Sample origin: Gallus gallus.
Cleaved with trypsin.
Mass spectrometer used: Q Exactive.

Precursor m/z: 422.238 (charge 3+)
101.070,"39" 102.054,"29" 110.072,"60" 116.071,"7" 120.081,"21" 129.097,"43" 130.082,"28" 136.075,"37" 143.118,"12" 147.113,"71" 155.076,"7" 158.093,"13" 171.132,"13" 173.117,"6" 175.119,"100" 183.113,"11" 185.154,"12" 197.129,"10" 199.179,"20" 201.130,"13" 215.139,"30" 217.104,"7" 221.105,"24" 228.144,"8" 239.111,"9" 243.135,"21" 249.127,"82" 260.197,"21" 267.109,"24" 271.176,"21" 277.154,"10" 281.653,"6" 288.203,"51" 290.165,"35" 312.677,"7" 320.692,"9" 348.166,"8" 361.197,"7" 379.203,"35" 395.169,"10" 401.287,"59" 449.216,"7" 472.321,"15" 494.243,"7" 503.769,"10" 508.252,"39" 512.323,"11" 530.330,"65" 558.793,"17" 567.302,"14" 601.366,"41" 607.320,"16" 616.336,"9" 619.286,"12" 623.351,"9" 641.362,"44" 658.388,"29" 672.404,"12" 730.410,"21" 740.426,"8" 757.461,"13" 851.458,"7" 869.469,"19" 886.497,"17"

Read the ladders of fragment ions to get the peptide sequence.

Precursor m/z 422.238, charge 3+, neutral mass 1263.692 Da.

Start at 19.018 (water plus a proton) and follow the y series from the C-terminus:
y1 175.119: +156.101 = R
y2 288.203: +113.084 = L/I
y3 401.287: +113.084 = L/I
y4 530.330: +129.043 = E
y5 658.388: +128.058 = Q
y6 757.461: +99.073 = V
y7 886.497: +129.036 = E
Subtract the last y ion from the whole peptide (MH+): 378.20 = an open gap

b series from the N-terminal end, starting value H+ (1.007):
b 508.252: +507.245 = an open gap
b 607.320: +99.068 = V

From these steps alone: <gap 378.20>EVQELLR. Read L as L or I.

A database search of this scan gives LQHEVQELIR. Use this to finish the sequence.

The gap of 378.20 is LQH, calculated 378.202.
Its calculated mass is 1263.694 Da, and the precursor gives 1263.692.

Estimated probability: 99%
Peak assignments: {"175.119": "y1", "288.203": "y2", "401.287": "y3", "530.330": "y4", "658.388": "y5", "757.461": "y6", "886.497": "y7", "508.252": "b4", "607.320": "b5", "158.093": "y1-NH3", "271.176": "y2-NH3", "512.323": "y4-H2O", "641.362": "y5-NH3", "320.692": "y5-H2O^2", "740.426": "y6-NH3", "869.469": "y7-NH3", "503.769": "y8-NH3^2", "567.302": "y9-H2O^2", "361.197": "b3-H2O", "215.139": "EL-CO internal", "243.135": "EL internal", "267.109": "HE internal", "395.169": "QHE internal", "101.070": "Q immonium", "102.054": "E immonium", "110.072": "H immonium"}